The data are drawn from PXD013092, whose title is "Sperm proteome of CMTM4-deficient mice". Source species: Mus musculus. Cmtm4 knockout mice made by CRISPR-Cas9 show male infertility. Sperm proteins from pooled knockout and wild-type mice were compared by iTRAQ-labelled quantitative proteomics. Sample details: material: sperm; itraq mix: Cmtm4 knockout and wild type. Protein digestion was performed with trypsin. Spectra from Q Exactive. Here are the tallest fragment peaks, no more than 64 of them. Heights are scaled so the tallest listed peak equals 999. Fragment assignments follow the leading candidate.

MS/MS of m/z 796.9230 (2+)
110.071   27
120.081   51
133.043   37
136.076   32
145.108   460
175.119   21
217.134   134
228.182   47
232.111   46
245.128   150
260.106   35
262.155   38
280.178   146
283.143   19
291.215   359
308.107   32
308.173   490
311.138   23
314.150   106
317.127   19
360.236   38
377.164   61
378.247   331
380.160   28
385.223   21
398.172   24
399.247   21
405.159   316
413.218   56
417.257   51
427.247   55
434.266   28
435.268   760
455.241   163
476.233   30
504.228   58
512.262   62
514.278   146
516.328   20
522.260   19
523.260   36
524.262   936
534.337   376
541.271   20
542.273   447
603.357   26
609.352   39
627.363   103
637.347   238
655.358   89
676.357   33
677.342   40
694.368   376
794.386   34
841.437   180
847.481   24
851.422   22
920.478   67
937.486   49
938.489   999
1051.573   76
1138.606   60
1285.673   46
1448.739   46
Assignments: 120.08 -> imm F, 133.04 -> imm C(cam), 136.08 -> imm Y, 145.11 -> cleaved tag, 217.13 -> int PF-CO, 232.11 -> int C(cam)V-CO, 245.13 -> int PF, 260.11 -> int C(cam)V, 280.18 -> a1, 291.22 -> y1, 308.11 -> int FC(cam), 308.17 -> b1, 317.13 -> int C(cam)VG, 360.24 -> y2-H2O, 378.25 -> y2, 405.16 -> int PFC(cam), 417.26 -> y3-H2O, 427.25 -> a2, 435.27 -> y3, 455.24 -> b2, 504.23 -> int PFC(cam)V, 514.28 -> a3, 516.33 -> y4-H2O, 524.26 -> b3-H2O, 534.34 -> y4, 542.27 -> b3, 627.36 -> a4, 637.35 -> b4-H2O, 655.36 -> b4, 676.36 -> y5-H2O, 677.34 -> y5-NH3, 694.37 -> y5, 841.44 -> y6, 920.48 -> y7-H2O, 938.49 -> y7, 1051.57 -> y8, 1138.61 -> y9, 1285.67 -> y10
Candidate: (itraq4)-YFSLPFC(cam)VGSK(itraq4) (secure)
PTMs: an iTRAQ 4-plex tag on the N-terminus, carbamidomethylation on C7 and an iTRAQ 4-plex tag on K11
Theoretical neutral mass: 1591.8312 Da
Precursor mass error: +0.1 ppm
Cleavages seen: 10 of 10
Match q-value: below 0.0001
Taxon: Mus musculus